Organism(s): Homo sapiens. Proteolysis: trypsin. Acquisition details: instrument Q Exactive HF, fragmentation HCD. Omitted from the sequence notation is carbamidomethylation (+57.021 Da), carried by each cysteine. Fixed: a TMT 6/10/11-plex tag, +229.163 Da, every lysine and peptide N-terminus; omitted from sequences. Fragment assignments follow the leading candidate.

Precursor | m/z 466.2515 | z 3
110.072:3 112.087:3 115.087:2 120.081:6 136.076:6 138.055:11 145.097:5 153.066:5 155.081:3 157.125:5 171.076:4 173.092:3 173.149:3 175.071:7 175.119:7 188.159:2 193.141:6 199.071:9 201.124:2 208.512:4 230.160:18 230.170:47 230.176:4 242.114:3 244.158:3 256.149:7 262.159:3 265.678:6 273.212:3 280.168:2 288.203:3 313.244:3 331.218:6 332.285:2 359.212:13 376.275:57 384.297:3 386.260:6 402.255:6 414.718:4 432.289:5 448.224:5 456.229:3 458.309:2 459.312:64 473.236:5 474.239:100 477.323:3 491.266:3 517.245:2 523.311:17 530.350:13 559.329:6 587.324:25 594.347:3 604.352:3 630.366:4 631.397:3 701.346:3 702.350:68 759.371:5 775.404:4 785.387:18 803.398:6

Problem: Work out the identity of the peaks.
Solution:
145.10 internal-TA-CO
155.08 internal-TA-H2O
173.09 internal-TA
230.16 y2-CH4SO++
230.17 whole tag
262.16 y2++
331.22 a1
359.21 b1
376.28 y1
456.23 b2-H2O
459.31 y2-CH4SO
474.24 b2
523.31 y2
530.35 y3-CH4SO
559.33 a3
587.32 b3
594.35 y3
631.40 y4-CH4SO
702.35 b4
775.40 a5
785.39 b5-H2O
803.40 b5

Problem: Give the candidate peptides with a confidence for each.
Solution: EDIDTAM[+15.9949]K 99%

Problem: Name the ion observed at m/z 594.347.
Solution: It is y3 at m/z 594.347: the last 3 residues (AMK), charge 1+.

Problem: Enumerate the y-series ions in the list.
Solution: y1, y2 and y3.